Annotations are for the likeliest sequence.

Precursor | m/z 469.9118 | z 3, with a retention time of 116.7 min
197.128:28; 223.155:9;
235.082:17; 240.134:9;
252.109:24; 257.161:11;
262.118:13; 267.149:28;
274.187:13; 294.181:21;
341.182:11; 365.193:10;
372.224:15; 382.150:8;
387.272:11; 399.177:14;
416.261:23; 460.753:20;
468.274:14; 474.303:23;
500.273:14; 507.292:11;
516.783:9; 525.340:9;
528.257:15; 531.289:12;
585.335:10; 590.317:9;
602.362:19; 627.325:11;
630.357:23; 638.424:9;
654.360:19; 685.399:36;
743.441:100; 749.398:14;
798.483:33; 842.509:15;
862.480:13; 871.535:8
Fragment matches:
- 274.187: y2 +VR
- 387.272: y3 +I
- 474.303: y4 +S
- 602.362: y5 +Q
- 749.398: y6 +M[+15.9949]
- 862.480: y7 +L
- 500.273: y8²⁺ +H
- 257.161: y2-NH3
- 585.335: y5-NH3
- 685.399: y6-CH4SO
- 798.483: y7-CH4SO
- 468.274: y8-CH4SO²⁺
- 267.149: a2
- 365.193: internal-NHL
- 399.177: internal-FNH
Proposed sequence: FFNHLM[+15.9949]QSIVR
Chance of being right: 0.99
Close rivals: nothing close
Modified residues: oxidation on M6; Intensity explained: 37%; Cleavages seen: 7 of 10; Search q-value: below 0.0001; Taxon: Chlorobaculum tepidum; Order taken from the database: F1-N3, V10-R11
Likely also present: SVKPLIVNGVKPSIATVR, 4+, precursor 470.29. Ions: b5 525.340, b6 638.424, y7 743.441, y8 871.535

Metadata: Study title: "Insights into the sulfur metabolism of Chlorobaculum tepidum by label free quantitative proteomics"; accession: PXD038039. Taxonomy: Chlorobaculum tepidum TLS. The protease used was trypsin. Ions fragmented via HCD.